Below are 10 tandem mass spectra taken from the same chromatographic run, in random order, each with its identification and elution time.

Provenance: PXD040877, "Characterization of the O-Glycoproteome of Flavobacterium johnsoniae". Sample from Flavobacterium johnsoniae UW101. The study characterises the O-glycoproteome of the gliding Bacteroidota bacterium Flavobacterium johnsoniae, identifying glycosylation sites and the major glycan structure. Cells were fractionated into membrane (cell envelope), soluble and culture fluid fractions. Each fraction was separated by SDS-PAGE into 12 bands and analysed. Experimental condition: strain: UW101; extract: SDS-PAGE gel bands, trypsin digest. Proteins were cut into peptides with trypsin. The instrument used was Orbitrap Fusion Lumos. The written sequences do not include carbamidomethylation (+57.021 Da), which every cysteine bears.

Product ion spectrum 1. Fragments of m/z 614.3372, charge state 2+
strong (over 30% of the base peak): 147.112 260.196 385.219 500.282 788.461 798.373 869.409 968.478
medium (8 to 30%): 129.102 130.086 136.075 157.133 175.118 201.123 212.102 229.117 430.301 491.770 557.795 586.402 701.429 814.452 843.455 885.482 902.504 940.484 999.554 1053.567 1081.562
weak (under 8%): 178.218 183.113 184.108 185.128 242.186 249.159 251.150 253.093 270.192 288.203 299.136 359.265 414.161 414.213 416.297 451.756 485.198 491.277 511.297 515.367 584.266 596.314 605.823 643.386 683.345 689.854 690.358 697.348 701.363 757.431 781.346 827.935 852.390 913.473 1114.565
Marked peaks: 385.219 (b3), 968.478 (b9), 869.409 (b8), 798.373 (b7), 147.112 (y1), 260.196 (y2), 129.102 (y1-H2O), 843.455 (y8), 1081.562 (b10), 940.484 (a9), 212.102 (PN internal), 430.301 (y4), 130.086 (y1-NH3), 229.117 (LD internal), 1053.567 (a10), 201.123 (LD-CO internal), 605.823 (precursor-NH3²⁺), 414.161 (DPNS internal), 299.136 (PNS internal), 270.192 (b2), 242.186 (y2-H2O), 359.265 (y3), 584.266 (PNSDAV internal), 485.198 (PNSDA internal), 781.346 (b7-NH3), 852.390 (b8-NH3), 596.314 (b5), 184.108 (PN-CO internal), 683.345 (b6)
Peptide call: RLDPNSDAVIK
Assignment confidence: firm, 99%
Close rivals: none close
Retention time: 22.7 min

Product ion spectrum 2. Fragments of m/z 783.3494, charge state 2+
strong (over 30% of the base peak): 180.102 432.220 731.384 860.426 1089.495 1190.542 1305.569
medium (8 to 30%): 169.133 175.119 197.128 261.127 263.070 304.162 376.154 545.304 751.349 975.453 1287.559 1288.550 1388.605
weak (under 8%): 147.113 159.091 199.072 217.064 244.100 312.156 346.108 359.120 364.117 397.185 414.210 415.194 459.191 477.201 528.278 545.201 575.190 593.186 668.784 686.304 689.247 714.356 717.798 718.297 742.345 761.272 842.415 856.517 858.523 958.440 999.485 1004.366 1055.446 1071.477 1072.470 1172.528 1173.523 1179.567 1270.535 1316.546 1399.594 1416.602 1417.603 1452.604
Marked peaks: 1305.569 (y10), 731.384 (y5), 1089.495 (y8), 1190.542 (y9), 860.426 (y6), 432.220 (y3), 975.453 (y7), 545.304 (y4), 261.127 (b2), 1288.550 (y10-NH3), 263.070 (M(+15.99)D internal), 175.119 (y1), 304.162 (y2), 1287.559 (y10-H2O), 376.154 (b3), 197.128 (b2-CH4SO), 751.349 (precursor-CH4SO²⁺), 1388.605 (y11-CH4SO), 842.415 (y6-H2O), 1072.470 (y8-NH3), 1452.604 (y11), 1173.523 (y9-NH3), 364.117 (M(+15.99)DT internal), 415.194 (y3-NH3), 312.156 (b3-CH4SO), 1172.528 (y9-H2O), 477.201 (b4), 714.356 (y5-NH3), 545.201 (NDEW internal), 414.210 (y3-H2O), 689.247 (b6-NH3), 359.120 (NDE internal), 1004.366 (b8-NH3), 718.297 (y11-NH3²⁺), 1071.477 (y8-H2O), 346.108 (M(+15.99)DT-H2O internal), 717.798 (y11-H2O²⁺), 159.091 (W immonium), 528.278 (y4-NH3), 459.191 (b4-H2O)
Peptide call: IM(+15.99)DTNDEWIQER
Assignment confidence: firm, 99%
Close rivals: none close
Retention time: 29.6 min

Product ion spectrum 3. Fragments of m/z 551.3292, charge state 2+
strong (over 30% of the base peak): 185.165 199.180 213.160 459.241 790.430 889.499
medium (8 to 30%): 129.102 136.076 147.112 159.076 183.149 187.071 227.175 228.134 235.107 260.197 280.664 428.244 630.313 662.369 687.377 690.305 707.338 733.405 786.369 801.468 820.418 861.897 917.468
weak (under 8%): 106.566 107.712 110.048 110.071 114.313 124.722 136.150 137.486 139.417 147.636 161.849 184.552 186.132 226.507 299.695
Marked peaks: 790.430 (y8), 213.160 (b2), 889.499 (y9), 185.165 (a2), 733.405 (y7), 662.369 (y6), 260.197 (y2), 228.134 (VGA internal), 147.112 (y1), 159.076 (AS internal), 129.102 (y1-H2O)
Peptide call: VLVGASSLDIK
Assignment confidence: firm, 99%
Close rivals: none close
Retention time: 32.9 min

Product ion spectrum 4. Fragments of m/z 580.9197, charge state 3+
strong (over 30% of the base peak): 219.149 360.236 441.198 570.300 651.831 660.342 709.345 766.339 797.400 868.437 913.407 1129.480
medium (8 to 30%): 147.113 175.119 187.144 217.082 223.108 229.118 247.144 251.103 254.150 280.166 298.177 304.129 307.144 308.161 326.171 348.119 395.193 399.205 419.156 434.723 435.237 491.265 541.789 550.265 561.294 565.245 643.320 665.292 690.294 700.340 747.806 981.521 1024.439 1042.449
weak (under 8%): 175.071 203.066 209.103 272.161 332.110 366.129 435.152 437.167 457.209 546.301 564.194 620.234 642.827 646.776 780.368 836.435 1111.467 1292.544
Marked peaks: 219.149 (a2), 1129.480 (y9), 913.407 (y7), 766.339 (y6), 1042.449 (y8), 348.119 (DSY-H2O internal), 247.144 (b2), 747.806 (y12²⁺), 307.144 (y2), 550.265 (y4), 665.292 (y5), 435.237 (y3), 565.245 (y9²⁺), 147.113 (y1), 690.294 (y11²⁺), 1024.439 (y8-H2O), 1292.544 (y10), 646.776 (y10²⁺), 1111.467 (y9-H2O), 457.209 (y7²⁺), 366.129 (DSY internal), 332.110 (TDD internal)
Peptide call: FVDSYSEFTDDKCK
Assignment confidence: firm, 99%
Close rivals: none close
Retention time: 28.3 min

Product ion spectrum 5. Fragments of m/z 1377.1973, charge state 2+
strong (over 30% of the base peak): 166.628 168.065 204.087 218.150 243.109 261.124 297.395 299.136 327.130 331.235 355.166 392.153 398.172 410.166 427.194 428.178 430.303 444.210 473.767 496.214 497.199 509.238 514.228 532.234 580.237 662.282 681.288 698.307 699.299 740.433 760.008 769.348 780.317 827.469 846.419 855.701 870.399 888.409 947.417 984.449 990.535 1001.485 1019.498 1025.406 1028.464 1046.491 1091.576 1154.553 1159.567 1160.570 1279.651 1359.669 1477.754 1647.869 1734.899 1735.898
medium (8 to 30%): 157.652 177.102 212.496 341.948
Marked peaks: 1735.898 (y16 isotope), 428.178 (b4-NH3), 1734.899 (y16), 1477.754 (y13), 740.433 (y6), 1647.869 (y15), 218.150 (y2), 427.194 (b4-H2O), 888.409 (b9-H2O), 331.235 (y3), 243.109 (b2), 1019.498 (b10), 1001.485 (b10-H2O), 1279.651 (y11), 514.228 (b5-H2O), 398.172 (YSF internal), 1359.669 (b14-H2O), 430.303 (y4), 1091.576 (y9), 327.130 (b3-NH3), 827.469 (y7), 532.234 (b5), 990.535 (y8)
Peptide call: QNTTSTTATISGLTPSTTYSFYVIAK
Assignment confidence: firm, 99%
Close rivals: none close
Retention time: 42.9 min

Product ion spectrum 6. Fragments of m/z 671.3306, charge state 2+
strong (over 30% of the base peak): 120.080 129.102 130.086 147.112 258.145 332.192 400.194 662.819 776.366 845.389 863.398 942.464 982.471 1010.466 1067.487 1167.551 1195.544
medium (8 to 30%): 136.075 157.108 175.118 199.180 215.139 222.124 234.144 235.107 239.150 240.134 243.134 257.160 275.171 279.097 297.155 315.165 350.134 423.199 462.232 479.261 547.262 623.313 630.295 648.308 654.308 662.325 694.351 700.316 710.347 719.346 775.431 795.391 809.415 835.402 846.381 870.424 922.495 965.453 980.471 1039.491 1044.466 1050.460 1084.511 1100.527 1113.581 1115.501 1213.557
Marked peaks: 1067.487 (b10), 662.819 (precursor-NH3²⁺), 129.102 (y1-H2O), 863.398 (b8), 982.471 (a9), 147.112 (y1), 1195.544 (b11), 332.192 (y3), 120.080 (F immonium), 400.194 (b3), 1010.466 (b9), 776.366 (b7), 1167.551 (a11), 258.145 (y2-NH3), 130.086 (y1-NH3), 845.389 (b8-H2O), 942.464 (y9), 719.346 (b6), 1039.491 (y10-H2O), 315.165 (y3-NH3), 648.308 (b5), 662.325 (precursor-H2O²⁺), 257.160 (y2-H2O), 835.402 (a8), 623.313 (y6), 1050.460 (b10-NH3), 694.351 (y7), 275.171 (y2), 479.261 (y4), 547.262 (b4), 235.107 (SF internal), 423.199 (b8-H2O²⁺), 462.232 (y4-NH3), 630.295 (b5-H2O), 795.391 (y8)
Peptide call: RQDFTAGSFGQK
Assignment confidence: firm, 99%
Close rivals: none close
Retention time: 23.3 min

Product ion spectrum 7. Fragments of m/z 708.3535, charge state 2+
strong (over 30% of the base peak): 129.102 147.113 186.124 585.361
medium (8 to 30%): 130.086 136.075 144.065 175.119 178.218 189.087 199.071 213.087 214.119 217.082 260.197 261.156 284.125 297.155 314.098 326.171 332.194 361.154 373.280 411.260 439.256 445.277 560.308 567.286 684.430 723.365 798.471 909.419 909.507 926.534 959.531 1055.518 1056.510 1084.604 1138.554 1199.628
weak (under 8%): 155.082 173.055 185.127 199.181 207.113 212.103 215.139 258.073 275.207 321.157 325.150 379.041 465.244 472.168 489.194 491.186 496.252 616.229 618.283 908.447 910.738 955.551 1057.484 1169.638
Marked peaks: 585.361 (y5), 129.102 (y1-H2O), 147.113 (y1), 326.171 (PDL internal), 798.471 (y7), 684.430 (y6), 909.507 (y8-NH3), 189.087 (a2), 260.197 (y2), 217.082 (b2), 199.071 (b2-H2O), 926.534 (y8), 314.098 (b3-H2O), 439.256 (PDLI internal), 130.086 (y1-NH3), 1199.628 (y11), 1084.604 (y10), 373.280 (y3), 472.168 (b5-H2O)
Peptide call: DTDGTQNVPDLIK
Assignment confidence: firm, 99%
Close rivals: none close
Retention time: 33.7 min

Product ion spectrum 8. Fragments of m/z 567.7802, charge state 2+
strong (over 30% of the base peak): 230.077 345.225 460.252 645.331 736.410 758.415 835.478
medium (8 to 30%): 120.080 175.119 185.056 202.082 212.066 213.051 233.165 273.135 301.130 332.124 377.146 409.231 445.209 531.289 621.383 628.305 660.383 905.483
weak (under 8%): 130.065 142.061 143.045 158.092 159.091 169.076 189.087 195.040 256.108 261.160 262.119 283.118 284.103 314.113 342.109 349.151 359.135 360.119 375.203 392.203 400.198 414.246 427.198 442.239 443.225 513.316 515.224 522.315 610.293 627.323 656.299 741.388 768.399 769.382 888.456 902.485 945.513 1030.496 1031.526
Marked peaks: 645.331 (y6), 230.077 (b2), 758.415 (y7), 345.225 (y3), 460.252 (y4), 377.146 (b3), 905.483 (y8), 531.289 (y5), 120.080 (F immonium), 175.119 (y1), 628.305 (y6-NH3), 233.165 (FI-CO internal), 202.082 (a2), 213.051 (b2-NH3), 212.066 (b2-H2O), 349.151 (a3), 443.225 (y4-NH3), 360.119 (b3-NH3), 741.388 (y7-NH3), 261.160 (FI internal), 158.092 (y1-NH3), 627.323 (y6-H2O), 375.203 (NFI internal), 442.239 (y4-H2O), 888.456 (y8-NH3), 359.135 (b3-H2O), 262.119 (NF internal)
Peptide call: DNFINADGLR
Assignment confidence: firm, 99%
Close rivals: none close
Retention time: 32.3 min

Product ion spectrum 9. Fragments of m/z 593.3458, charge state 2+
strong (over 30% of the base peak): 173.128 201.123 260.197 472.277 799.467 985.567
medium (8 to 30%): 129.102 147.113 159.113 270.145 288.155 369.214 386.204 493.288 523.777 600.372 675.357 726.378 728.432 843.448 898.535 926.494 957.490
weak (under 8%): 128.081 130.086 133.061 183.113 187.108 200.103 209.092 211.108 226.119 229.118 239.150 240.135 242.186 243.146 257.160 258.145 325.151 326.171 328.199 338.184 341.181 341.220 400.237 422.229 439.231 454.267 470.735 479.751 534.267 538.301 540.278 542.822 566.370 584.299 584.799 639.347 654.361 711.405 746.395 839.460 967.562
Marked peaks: 173.128 (a2), 985.567 (y9), 201.123 (b2), 799.467 (y7), 260.197 (y2), 472.277 (y4), 493.288 (y9²⁺), 129.102 (y1-H2O), 270.145 (b3-H2O), 288.155 (b3), 600.372 (y5), 898.535 (y8), 926.494 (b9), 159.113 (VS-CO internal), 147.113 (y1), 728.432 (y6), 386.204 (SVAQ internal), 369.214 (b4-H2O), 187.108 (VS internal), 400.237 (y7²⁺), 130.086 (y1-NH3), 183.113 (b2-H2O), 200.103 (AQ internal), 229.118 (DL internal), 341.181 (KPD internal), 240.135 (SVA-H2O internal), 711.405 (y6-NH3), 242.186 (y2-H2O), 454.267 (y4-H2O), 326.171 (PDL internal), 328.199 (AQK internal), 542.822 (y10²⁺), 258.145 (SVA internal), 967.562 (y9-H2O), 257.160 (QK internal)
Peptide call: TVSVAQKPDLK
Assignment confidence: firm, 99%
Close rivals: none close
Retention time: 21.5 min

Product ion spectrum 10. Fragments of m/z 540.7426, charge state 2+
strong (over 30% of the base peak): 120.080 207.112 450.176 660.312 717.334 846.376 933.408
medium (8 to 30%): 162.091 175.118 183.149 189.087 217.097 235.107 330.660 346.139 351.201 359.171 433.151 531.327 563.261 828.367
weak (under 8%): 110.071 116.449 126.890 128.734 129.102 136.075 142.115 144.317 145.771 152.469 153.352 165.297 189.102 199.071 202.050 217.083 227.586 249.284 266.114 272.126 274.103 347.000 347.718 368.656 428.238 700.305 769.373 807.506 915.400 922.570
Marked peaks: 717.334 (y6), 120.080 (F immonium), 846.376 (y7), 933.408 (y8), 660.312 (y5), 207.112 (a2), 450.176 (y3), 217.097 (b2-H2O), 235.107 (b2), 175.118 (y1), 330.660 (y5²⁺), 828.367 (y7-H2O), 346.139 (b3-H2O), 563.261 (y4), 189.087 (SE-CO internal), 359.171 (y6²⁺), 433.151 (y3-NH3), 199.071 (SE-H2O internal), 274.103 (SEG internal), 700.305 (y6-NH3), 915.400 (y8-H2O), 217.083 (SE internal)
Peptide call: FSEGPICDR
Assignment confidence: firm, 99%
Close rivals: none close
Retention time: 24.7 min